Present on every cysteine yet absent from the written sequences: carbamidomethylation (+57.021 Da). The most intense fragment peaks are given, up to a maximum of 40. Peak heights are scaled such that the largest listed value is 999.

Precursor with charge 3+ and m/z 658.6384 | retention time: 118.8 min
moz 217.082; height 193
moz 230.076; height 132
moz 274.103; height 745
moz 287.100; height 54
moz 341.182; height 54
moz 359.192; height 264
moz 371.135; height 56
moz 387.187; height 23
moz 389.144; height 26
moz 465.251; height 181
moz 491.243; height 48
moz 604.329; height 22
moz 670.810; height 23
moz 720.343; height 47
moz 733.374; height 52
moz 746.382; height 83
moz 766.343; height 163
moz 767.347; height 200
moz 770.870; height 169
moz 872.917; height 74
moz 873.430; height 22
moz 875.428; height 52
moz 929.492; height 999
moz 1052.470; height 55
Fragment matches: [(230.08, "b2"), (287.10, "b3"), (670.81, "y12++"), (720.34, "y13++"), (746.38, "y7"), (770.87, "y14++"), (872.92, "y16++"), (875.43, "y8")]
Assignment: DNGFTVNDHVEPNMSAVK [90%]
Molecular formula: C83H128N24O30S | Calculated monoisotopic mass: 1972.8949 Da | Precursor mass error: -0.8 ppm | Bond coverage: 7 of 17 | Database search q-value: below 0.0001 | Protein: Metal-binding protein (PP_2203, Q88KT6)
Probably co-isolated: TDGLPVEIGGTEK (2+, m/z 658.34): b2 217.08, b3 274.10, b4 387.19, y5 491.24, y6 604.33, y7 733.37, y9 929.49

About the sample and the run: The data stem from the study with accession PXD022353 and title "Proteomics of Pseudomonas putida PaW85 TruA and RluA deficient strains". Sampled organism(s): Pseudomonas putida KT2440. Peptides were produced with trypsin as the protease. The instrument was LTQ Orbitrap XL.